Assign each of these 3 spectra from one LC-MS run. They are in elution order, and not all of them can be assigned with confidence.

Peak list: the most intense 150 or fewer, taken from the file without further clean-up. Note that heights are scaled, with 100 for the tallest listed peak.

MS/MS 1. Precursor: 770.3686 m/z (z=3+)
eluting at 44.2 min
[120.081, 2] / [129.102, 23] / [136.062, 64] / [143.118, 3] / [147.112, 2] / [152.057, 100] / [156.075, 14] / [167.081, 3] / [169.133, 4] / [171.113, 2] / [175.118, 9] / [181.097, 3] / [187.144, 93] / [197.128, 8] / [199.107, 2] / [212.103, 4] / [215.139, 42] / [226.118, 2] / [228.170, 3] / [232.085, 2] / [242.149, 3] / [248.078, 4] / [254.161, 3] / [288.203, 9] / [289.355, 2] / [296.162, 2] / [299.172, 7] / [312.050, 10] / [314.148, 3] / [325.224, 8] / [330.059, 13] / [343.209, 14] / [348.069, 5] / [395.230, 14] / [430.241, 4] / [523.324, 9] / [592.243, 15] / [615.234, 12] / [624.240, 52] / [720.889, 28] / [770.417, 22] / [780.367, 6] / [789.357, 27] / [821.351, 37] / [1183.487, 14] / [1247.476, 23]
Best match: TLEPVKPPTVPNDY(+79.97)M(+15.99)TSPAR, probability 0.80; TLEPVKPPTVPNDYM(+15.99)T(+79.97)SPAR, probability 0.05
Fragment ions (top candidate):
171.113,int PT-28
175.118,y1
181.097,int PT-18
187.144,a2
197.128,b2-18
199.107,int PT
212.103,int PN
215.139,b2
228.170,int VK
296.162,int PPT
325.224,int PVK
343.209,y3
395.230,int PPTV
430.241,y4
592.243,y10-64(2+)
615.234,y10-18(2+)
624.240,y10(2+)
789.357,y14-64(2+)
821.351,y14(2+)
1247.476,y10

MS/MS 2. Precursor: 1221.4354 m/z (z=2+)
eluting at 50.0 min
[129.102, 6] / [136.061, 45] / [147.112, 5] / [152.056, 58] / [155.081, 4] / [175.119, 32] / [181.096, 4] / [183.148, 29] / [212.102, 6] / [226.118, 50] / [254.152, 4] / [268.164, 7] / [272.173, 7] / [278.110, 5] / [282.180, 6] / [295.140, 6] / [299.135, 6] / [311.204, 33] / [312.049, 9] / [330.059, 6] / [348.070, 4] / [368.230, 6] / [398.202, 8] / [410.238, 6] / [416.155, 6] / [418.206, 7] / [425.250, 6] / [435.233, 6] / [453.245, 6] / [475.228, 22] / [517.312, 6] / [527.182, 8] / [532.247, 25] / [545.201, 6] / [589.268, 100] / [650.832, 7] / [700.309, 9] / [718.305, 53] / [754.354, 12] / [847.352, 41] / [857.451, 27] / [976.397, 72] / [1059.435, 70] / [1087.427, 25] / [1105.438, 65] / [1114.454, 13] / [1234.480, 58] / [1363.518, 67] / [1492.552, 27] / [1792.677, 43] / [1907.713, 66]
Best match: AGPLGGS(+79.97)S(+79.97)YEEEEEEEGGGGGER, probability 0.65; AGPLGGSS(+79.97)Y(+79.97)EEEEEEEGGGGGER, probability 0.15; AGPLGGS(+79.97)SY(+79.97)EEEEEEEGGGGGER, probability 0.15
Fragment ions (top candidate):
155.081,int GP
175.119,y1
226.118,b3
268.164,int GPL
418.206,y4
425.250,a6
435.233,b6-18
453.245,b6
475.228,y5
532.247,y6
589.268,y7
700.309,y8-18
718.305,y8
847.352,y9
976.397,y10
1087.427,y11-18
1105.438,y11
1234.480,y12
1363.518,y13
1492.552,y14

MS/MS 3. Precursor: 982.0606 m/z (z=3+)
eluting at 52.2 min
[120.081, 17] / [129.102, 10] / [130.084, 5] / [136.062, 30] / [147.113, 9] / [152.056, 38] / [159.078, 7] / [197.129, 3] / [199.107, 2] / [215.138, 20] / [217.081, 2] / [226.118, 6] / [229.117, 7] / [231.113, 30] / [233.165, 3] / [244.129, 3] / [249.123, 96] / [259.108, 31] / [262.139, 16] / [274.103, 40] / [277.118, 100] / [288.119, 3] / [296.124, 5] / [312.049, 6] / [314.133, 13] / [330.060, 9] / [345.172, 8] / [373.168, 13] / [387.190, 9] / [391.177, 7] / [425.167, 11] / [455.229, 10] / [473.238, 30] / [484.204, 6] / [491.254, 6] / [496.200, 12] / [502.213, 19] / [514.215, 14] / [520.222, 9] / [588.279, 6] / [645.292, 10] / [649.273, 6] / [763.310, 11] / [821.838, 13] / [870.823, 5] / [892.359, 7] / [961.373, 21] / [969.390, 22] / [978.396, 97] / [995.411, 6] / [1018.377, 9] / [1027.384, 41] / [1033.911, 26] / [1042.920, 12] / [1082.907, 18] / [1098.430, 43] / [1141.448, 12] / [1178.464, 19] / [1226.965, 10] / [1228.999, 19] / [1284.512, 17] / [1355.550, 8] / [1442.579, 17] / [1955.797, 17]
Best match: EFITGDVEPTDAESAWHS(+79.97)ENEEEDK, probability 0.99
Precursor error: -0.3 ppm
Fragment ions:
120.081,immonium F
129.102,y1-18
130.084,y1-17
147.113,y1
159.078,int TG
197.129,int IT-18
199.107,int PT
215.138,int IT
217.081,int TD
229.117,int VE
244.129,y2-18
249.123,a2
259.108,b2-18
262.139,y2
274.103,int TGD
277.118,b2
288.119,int TDA
296.124,int PTD-18
314.133,int PTD
373.168,y3-18
387.190,int ITGD
391.177,y3
473.238,b4-18
491.254,b4
502.213,y4-18
514.215,int PTDAE
520.222,y4
645.292,b6-18
649.273,y5
763.310,y6
821.838,y14-98(2+)
870.823,y14(2+)
892.359,y7
961.373,y8-98
978.396,y17-98(2+)
1018.377,y17-18(2+)
1027.384,y17(2+)
1042.920,y18-98(2+)
1082.907,y18-18(2+)
1098.430,y9-98
1141.448,y19(2+)
1178.464,y21-98(2+)
1228.999,y22-98(2+)
1284.512,y10-98
1355.550,y11-98
1442.579,y12-98
1955.797,y17-98

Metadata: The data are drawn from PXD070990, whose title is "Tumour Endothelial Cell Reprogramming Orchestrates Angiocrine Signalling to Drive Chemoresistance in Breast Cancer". Derived from Mus musculus. Cells lysed in 8 M urea, reduced, alkylated, trypsin-bead digested, C18 desalted; phosphopeptides enriched with TiO2; label-free LC-MS/MS on Q Exactive, Mascot search, Pescal quantification. Sample details: strain: MMTV-PyMT tumour-derived cancer cells; material: cultured tumour epithelial cells; time: 2 days; extract: phosphopeptides (TiO2 enrichment). The peptides result from digestion with trypsin. Instrument used: Q Exactive.